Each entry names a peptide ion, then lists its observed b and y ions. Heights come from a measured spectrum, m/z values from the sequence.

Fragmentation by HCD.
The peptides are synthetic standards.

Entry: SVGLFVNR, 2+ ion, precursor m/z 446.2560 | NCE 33
175.119	17	y1
187.108	17	b2
244.129	14	b3
268.153	1	y4 2+
289.162	4	y2
388.230	10	y3
535.299	33	y4
648.383	8	y5
705.404	100	y6
717.393	1	b7

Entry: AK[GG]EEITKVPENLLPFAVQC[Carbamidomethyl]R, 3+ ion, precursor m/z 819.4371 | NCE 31
175.119	4	y1
314.182	6	b2
439.221	12	y7 2+
463.208	5	y3
562.277	4	y4
633.314	9	y5
677.354	3	b11 2+
685.352	3	b5
722.374	4	y12 2+
733.896	9	b12 2+
780.382	8	y6
786.399	5	b6
877.435	100	y7
914.494	5	b7
990.519	10	y8
1013.563	14	b8
1443.741	9	y12

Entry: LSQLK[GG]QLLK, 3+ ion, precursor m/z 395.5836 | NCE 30
147.113	100	y1
187.144	16	y3 2+
201.123	24	b2
260.197	60	y2
329.182	30	b3
372.242	5	y5 2+
373.281	32	y3
428.784	9	y6 2+
442.266	9	b4
492.814	2	y7 2+
501.340	49	y4
536.330	13	y8 2+
684.404	3	b5
743.477	41	y5
812.462	8	b6
856.561	48	y6
925.547	2	b7

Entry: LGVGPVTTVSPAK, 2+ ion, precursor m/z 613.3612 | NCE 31
147.113	7	y1
171.113	24	b2
218.150	3	y2
270.181	12	b3
315.203	25	y3
327.203	17	b4
402.235	30	y4
424.255	2	b5
450.263	51	y9 2+
478.774	26	y10 2+
501.303	11	y5
523.324	3	b6
528.308	7	y11 2+
556.819	3	y12 2+
602.351	25	y6
703.398	66	y7
802.467	16	y8
899.520	67	y9
956.541	100	y10
1055.609	7	y11
1112.631	15	y12

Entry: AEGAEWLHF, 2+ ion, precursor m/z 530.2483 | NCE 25
166.086	24	y1
201.087	44	b2
258.108	10	b3
303.145	15	y2
329.146	6	b4
416.229	8	y3
430.208	2	y7 2+
458.188	3	b5
494.730	4	y8 2+
602.309	16	y4
731.351	21	y5
802.388	7	y6
859.410	100	y7
988.452	3	y8